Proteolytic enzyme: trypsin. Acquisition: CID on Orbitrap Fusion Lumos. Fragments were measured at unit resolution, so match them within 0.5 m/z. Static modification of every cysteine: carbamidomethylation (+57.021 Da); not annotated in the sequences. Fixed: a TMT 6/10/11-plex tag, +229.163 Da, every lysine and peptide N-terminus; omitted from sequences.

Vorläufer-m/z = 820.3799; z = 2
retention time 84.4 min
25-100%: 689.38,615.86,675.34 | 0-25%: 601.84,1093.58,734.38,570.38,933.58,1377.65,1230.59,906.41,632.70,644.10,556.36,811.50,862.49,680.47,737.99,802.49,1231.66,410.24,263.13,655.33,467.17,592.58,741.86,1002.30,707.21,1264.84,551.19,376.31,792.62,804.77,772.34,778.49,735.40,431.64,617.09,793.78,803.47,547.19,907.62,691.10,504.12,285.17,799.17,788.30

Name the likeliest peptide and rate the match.
FGNADGAACHFPF - secure, 99%

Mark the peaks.
689.38 is y5-18 or b11^2+; 615.86 is b10^2+; 1093.58 is b9; 734.38 is b5; 933.58 is b8; 1377.65 is b11; 1230.59 is b10; 906.41 is y8; 811.50 is precursor-18^2+; 862.49 is b7; 737.99 is b12^2+; 1231.66 is b10 isotope; 410.24 is y3; 263.13 is y2; 735.40 is b5 isotope

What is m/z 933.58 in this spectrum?
The peak at m/z 933.58 is b8: the first 8 residues (FGNADGAA), charge 1+.